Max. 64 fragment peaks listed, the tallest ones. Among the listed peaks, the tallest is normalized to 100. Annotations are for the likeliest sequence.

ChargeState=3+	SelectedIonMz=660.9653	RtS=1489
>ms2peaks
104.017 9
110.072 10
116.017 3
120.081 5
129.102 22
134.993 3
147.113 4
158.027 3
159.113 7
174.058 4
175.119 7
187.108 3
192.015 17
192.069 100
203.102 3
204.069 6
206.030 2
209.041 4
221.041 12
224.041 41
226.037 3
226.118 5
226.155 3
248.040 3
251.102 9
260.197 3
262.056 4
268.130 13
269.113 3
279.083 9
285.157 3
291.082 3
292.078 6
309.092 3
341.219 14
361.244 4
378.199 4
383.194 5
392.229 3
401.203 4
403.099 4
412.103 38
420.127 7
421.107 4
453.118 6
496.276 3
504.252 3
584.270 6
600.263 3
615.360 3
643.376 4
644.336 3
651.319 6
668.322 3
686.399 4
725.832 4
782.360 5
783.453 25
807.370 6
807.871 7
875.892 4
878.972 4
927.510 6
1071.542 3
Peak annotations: Imm-H (110.072); y13 2+ iso1 (807.871); y1 (175.119); y6 (651.319); y14 3+ (584.270); y13 2+ (807.370); y7 (782.360); Imm-F (120.081); y14 2+ (875.892); y12 2+ (725.832); y11 2+ (668.322); y5 (504.252); a2 (203.102); b9 2+ (600.263)
ID: TEHYDRYPHMFSGGQR
Probability: 90%
Elemental formula: C86H121N27O26S
Matched intensity: 13%
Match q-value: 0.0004
Observed mass: 1979.874 Da

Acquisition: Enzyme: trypsin. The mass spectrometer was Q Exactive HF.